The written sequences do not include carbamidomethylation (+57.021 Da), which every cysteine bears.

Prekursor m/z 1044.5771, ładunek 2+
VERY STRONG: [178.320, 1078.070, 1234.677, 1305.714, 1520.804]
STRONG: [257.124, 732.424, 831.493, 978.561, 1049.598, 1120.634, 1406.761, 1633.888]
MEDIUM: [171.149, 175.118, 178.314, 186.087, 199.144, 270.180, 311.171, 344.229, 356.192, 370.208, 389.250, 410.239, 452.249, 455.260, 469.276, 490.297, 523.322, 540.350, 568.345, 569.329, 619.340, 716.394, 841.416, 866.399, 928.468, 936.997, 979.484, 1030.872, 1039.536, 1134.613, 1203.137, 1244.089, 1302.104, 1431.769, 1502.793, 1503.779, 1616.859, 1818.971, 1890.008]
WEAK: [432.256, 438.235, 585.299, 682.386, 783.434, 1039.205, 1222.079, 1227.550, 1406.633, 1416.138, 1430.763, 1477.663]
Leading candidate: VVAGQLNTANAAFVLETLTR
Confidence in the match: 99%
Precursor mass error: +1.0 ppm
Bond coverage: 16 of 19
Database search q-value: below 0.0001
Fragment assignments: 175.12 y1 | 389.25 y3 | 490.30 y4 | 619.34 y5 | 732.42 y6 | 831.49 y7 | 978.56 y8 | 1049.60 y9 | 1120.63 y10 | 1234.68 y11 | 1305.71 y12 | 1406.76 y13 | 1520.80 y14 | 1633.89 y15 | 1818.97 y17 | 1890.01 y18 | 199.14 b2 | 270.18 b3 | 455.26 b5 | 568.35 b6 | 682.39 b7 | 783.43 b8 | 1502.79 y14-H2O | 1503.78 y14-NH3 | 1616.86 y15-NH3 | 937.00 y18-NH3^2 | 438.24 b5-NH3 | 171.15 a2 | 540.35 a6 | 186.09 internal GQ | 257.12 internal AGQ | 356.19 internal QLN | 370.21 internal AGQL

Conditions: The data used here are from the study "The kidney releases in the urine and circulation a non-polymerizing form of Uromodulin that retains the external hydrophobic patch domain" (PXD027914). Conditions of this sample: organism: Homo sapiens; method: Orbitrap Fusion Lumos, trypsin digest, EThcD. enzyme=trypsin. Fragmented using HCD.